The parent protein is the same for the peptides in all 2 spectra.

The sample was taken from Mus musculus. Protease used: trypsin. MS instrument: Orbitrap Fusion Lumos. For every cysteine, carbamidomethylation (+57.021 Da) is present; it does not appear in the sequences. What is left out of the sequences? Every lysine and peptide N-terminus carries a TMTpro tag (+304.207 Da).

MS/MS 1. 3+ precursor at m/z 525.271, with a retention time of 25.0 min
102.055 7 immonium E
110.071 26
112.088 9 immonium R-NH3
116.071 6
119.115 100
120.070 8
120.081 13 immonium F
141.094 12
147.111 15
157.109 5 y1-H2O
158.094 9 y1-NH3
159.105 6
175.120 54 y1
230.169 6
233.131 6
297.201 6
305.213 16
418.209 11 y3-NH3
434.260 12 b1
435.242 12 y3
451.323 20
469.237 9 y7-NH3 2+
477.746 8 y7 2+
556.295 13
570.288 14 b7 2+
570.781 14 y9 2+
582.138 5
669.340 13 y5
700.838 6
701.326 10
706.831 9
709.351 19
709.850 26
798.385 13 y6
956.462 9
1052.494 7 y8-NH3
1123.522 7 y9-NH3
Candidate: EADRESFPYR
ID confidence: secure, 99%

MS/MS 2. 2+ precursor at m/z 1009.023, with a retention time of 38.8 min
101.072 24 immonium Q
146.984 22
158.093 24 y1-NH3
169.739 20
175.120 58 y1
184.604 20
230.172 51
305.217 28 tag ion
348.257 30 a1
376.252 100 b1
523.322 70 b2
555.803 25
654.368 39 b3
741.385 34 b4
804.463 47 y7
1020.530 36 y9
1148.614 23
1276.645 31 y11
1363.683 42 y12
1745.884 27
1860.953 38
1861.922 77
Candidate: AFMSQQSETSLQSIR
ID confidence: secure, 99%

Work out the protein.
Lysosomal-trafficking regulator (Lyst, P97412).